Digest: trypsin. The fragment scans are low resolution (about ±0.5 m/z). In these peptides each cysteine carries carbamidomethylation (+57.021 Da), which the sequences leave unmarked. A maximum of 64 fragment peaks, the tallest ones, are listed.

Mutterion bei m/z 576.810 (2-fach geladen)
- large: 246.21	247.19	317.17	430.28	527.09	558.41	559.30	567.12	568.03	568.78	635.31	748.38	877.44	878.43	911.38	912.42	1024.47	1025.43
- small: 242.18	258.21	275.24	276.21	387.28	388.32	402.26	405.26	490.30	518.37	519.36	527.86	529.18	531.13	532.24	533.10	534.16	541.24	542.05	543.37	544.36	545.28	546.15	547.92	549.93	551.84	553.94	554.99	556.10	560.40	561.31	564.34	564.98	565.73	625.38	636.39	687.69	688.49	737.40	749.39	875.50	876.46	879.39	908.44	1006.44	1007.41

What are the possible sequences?
1. KLYLTEEEK (confidence 0.99)

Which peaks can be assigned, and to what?
242.18 (b2), 276.21 (y2), 387.28 (b3-H2O), 490.30 (a4), 518.37 (b4), 534.16 (y4), 568.03 (precursor-H2O²⁺), 635.31 (y5), 636.39 (y5+i), 748.38 (y6 or b6), 877.44 (b7), 911.38 (y7), 912.42 (y7+i), 1006.44 (b8), 1024.47 (y8), 1025.43 (y8+i)